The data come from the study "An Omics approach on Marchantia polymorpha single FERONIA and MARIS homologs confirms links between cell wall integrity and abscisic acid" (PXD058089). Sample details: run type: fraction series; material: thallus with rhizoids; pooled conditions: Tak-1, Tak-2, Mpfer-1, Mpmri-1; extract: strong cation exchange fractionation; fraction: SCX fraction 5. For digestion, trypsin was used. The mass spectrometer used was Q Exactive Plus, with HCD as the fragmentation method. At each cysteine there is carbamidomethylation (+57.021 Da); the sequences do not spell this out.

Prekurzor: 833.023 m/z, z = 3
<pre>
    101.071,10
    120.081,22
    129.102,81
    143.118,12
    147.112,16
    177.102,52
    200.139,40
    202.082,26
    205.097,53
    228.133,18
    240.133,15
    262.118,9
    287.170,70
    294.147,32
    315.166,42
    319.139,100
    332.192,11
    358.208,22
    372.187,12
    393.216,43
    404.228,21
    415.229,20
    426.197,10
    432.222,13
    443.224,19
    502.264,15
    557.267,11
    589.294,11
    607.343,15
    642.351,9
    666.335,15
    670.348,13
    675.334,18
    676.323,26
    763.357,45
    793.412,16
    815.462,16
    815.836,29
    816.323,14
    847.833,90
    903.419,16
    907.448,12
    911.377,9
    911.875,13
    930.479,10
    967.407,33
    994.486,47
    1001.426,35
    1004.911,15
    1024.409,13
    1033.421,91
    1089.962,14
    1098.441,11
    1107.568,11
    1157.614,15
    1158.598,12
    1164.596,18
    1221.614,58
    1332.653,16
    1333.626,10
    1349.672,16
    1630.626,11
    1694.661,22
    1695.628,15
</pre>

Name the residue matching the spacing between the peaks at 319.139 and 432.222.
Gap 113.083: leucine or isoleucine (L/I), residue mass 113.084.

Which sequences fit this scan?
GFNIGGEKPPGDDDMGM[+15.9949]SSSSGPGGK
Conf.: strong, 95%

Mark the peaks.
immonium F = 120.081; y1-H2O+ = 129.102; y1+ = 147.112; a2+ = 177.102; internal-NI-CO = 200.139; b2+ = 205.097; internal-NI = 228.133; internal-FN = 262.118; internal-GEK = 315.166; b3+ = 319.139; y4+ = 358.208; internal-GGEK = 372.187; a4+ = 404.228; y5+ = 415.229; b4+ = 432.222; y6+ = 502.264; y7+ = 589.294; y8+ = 676.323; y9+ = 763.357; y18-CH4SO++ = 815.836; y18++ = 847.833; y11-CH4SO+ = 903.419; b18++ = 911.377; y19++ = 911.875; y11+ = 967.407; y22-CH4SO++ = 1001.426; y21++ = 1004.911; y22-H2O++ = 1024.409; y22++ = 1033.421; y23++ = 1089.962; y12+ = 1098.441; y18+ = 1694.661

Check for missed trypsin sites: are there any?
None were missed.

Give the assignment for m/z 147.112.
m/z 147.112 = y1+; the last residue (K), charge 1+.

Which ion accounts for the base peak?
m/z 319.139 is labelled b3+, which refers to the first 3 residues (GFN), charge 1+.